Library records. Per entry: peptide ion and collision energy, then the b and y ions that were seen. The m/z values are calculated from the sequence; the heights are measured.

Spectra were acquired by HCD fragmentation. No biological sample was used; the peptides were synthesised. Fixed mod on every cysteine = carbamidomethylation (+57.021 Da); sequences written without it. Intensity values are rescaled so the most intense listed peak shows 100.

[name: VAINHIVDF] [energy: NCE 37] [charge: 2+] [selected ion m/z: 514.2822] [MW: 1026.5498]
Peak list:
• 166.09(100) (y1)
• 535.30(59) (b5)
• 648.38(42) (b6)
• 281.11(40) (y2)
• 171.11(37) (b2)
• 862.48(9) (b8)
• 928.49(9) (y8)
• 630.32(6) (y5)
• 857.45(6) (y7)
• 398.24(5) (b4)
• 744.37(5) (y6)
• 747.45(5) (b7)

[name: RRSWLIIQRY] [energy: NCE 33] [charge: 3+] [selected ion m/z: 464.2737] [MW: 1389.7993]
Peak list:
• 579.32(100) (y4)
• 692.41(64) (y5)
• 406.75(55) (b6 2+)
• 466.24(50) (y3)
• 463.29(42) (b7 2+)
• 182.08(33) (y1)
• 527.32(33) (b8 2+)
• 350.21(22) (b5 2+)
• 200.62(16) (b3 2+)
• 805.49(11) (y6)
• 157.11(10) (b2 2+)
• 991.57(8) (y7)
• 293.66(7) (b4 2+)
• 338.18(5) (y2)
• 400.24(5) (b3)
• 1078.60(5) (y8)
• 290.17(4) (y4 2+)
• 699.40(3) (b5)
• 812.49(3) (b6)
• 346.71(2) (y5 2+)
• 586.32(2) (b4)
• 617.86(2) (y9 2+)
• 925.57(2) (b7)

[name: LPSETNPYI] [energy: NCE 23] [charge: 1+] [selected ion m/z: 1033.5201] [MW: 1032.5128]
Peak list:
• 642.31(100) (b6)
• 902.43(32) (b8)
• 392.22(25) (y3)
• 506.26(16) (y4)
• 920.44(10) (y8)
• 528.27(8) (b5)
• 739.36(7) (b7)
• 427.22(5) (b4)
• 736.35(5) (y6)

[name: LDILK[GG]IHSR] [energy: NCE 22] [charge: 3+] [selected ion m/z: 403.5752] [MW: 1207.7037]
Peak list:
• 548.32(100) (y8 2+)
• 490.80(87) (y7 2+)
• 434.26(53) (y6 2+)
• 229.12(26) (b2)
• 377.72(17) (y5 2+)
• 512.29(14) (y4)
• 399.21(12) (y3)
• 754.43(9) (y5)
• 262.15(7) (y2)
• 342.20(4) (b3)
• 867.52(3) (y6)
• 175.12(2) (y1)
• 405.76(2) (b6 2+)
• 697.42(2) (b5)
• 200.11(1) (y3 2+)
• 256.65(1) (y4 2+)
• 349.22(1) (b5 2+)

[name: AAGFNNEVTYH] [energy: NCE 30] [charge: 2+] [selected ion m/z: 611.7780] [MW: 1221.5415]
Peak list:
• 420.19(100) (y3)
• 876.38(98) (y7)
• 156.08(85) (y1)
• 519.26(68) (y4)
• 143.08(57) (b2)
• 319.14(56) (y2)
• 762.34(56) (y6)
• 200.10(53) (b3)
• 1080.47(48) (y9)
• 648.30(37) (y5)
• 1023.45(17) (y8)
• 438.70(12) (y7 2+)
• 512.23(11) (y8 2+)
• 347.17(10) (b4)
• 576.26(9) (y10 2+)
• 704.30(6) (b7)
• 461.21(5) (b5)
• 540.74(4) (y9 2+)
• 1151.51(4) (y10)
• 575.26(3) (b6)

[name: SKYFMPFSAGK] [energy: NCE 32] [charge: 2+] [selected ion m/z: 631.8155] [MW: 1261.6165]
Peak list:
• 606.32(100) (y6)
• 216.13(52) (b2)
• 1047.50(47) (y9)
• 884.43(36) (y8)
• 737.37(32) (y7)
• 379.20(27) (b3)
• 362.20(20) (y4)
• 588.30(12) (y10 2+)
• 204.13(10) (y2)
• 275.17(9) (y3)
• 526.27(7) (b4)
• 657.31(6) (b5)
• 509.27(5) (y5)
• 147.11(4) (y1)
• 901.43(1) (b7)

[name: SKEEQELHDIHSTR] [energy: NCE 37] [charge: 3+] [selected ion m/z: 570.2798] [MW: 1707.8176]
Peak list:
• 728.37(100) (y6)
• 613.34(81) (y5)
• 500.26(79) (y4)
• 865.43(76) (y7)
• 363.20(53) (y3)
• 433.22(50) (y7 2+)
• 216.13(45) (b2)
• 747.35(43) (y12 2+)
• 175.12(30) (y1)
• 978.51(27) (y8)
• 250.63(26) (y4 2+)
• 489.76(25) (y8 2+)
• 673.82(22) (b11 2+)
• 682.83(22) (y11 2+)
• 345.18(18) (b3)
• 618.31(16) (y10 2+)
• 554.28(15) (y9 2+)
• 1107.55(13) (y9)
• 548.75(12) (b9 2+)
• 844.40(11) (b7)
• 276.17(10) (y2)
• 307.17(10) (y5 2+)
• 1235.61(8) (y10)
• 731.32(7) (b6)
• 491.24(6) (b8 2+)

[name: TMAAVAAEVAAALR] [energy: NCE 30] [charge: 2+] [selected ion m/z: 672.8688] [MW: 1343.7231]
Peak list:
• 871.50(100) (y9)
• 304.13(63) (b3)
• 375.17(57) (b4)
• 800.46(53) (y8)
• 233.10(46) (b2)
• 970.57(33) (y10)
• 729.43(27) (y7)
• 1112.64(26) (y12)
• 600.38(20) (y6)
• 501.31(19) (y5)
• 1041.61(19) (y11)
• 474.24(16) (b5)
• 430.28(15) (y4)
• 359.24(8) (y3)
• 175.12(6) (y1)
• 545.28(6) (b6)
• 288.20(4) (y2)
• 745.35(3) (b8)
• 616.31(2) (b7)

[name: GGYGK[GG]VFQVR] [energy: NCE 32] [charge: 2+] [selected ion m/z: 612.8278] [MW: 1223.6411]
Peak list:
• 648.38(100) (y5)
• 549.31(79) (y4)
• 947.54(60) (y7)
• 555.81(40) (y8 2+)
• 890.52(27) (y6)
• 402.25(25) (y3)
• 175.12(16) (y1)
• 474.27(14) (y7 2+)
• 577.27(14) (b5)
• 274.19(13) (y2)
• 445.76(11) (y6 2+)
• 584.32(11) (y9 2+)
• 676.34(9) (b6)
• 278.11(7) (b3)
• 335.14(6) (b4)
• 1110.61(4) (y8)
• 115.05(2) (b2)
• 823.41(2) (b7)